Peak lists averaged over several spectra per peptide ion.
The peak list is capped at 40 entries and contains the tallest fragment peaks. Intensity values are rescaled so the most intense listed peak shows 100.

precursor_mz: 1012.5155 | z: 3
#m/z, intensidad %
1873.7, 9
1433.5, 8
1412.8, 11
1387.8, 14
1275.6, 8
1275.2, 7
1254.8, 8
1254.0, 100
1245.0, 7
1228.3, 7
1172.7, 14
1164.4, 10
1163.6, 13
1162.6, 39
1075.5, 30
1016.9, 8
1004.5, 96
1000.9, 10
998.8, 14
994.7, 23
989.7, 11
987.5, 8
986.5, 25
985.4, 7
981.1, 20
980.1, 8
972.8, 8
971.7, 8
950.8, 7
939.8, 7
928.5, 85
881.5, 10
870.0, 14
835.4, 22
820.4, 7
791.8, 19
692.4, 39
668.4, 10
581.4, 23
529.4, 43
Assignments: y5 529.4; b6 581.4; b7 668.4; y6 692.4; b17-H2O²⁺ 791.8; y7 820.4; b18-H2O²⁺ or b9-NH3 835.4; b20-H2O²⁺ 928.5; b21²⁺ 981.1; y9-H2O 986.5; y9 1004.5; b22²⁺ 1016.9; y10 1075.5; y11 1162.6; y11 isotope 1163.6; b25²⁺ 1172.7; y25²⁺ 1228.3; b26-H2O²⁺ 1245.0; b26²⁺ 1254.0; y26-H2O²⁺ 1275.6; b29²⁺ 1387.8; b15 1412.8
First choice: SPPVSISPSFIASAASTSSVSAPSQYPGLSR (90%)
Chemical formula: C133H211N35O46; Theoretical neutral mass: 3034.5247 Da; Share of listed intensity explained: 78%; Bond coverage: 10 of 30

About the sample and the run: The sample under study is from Schizosaccharomyces pombe. The technique used to fragment the peptides was CID. MS2 resolution: low (0.5 m/z tolerance).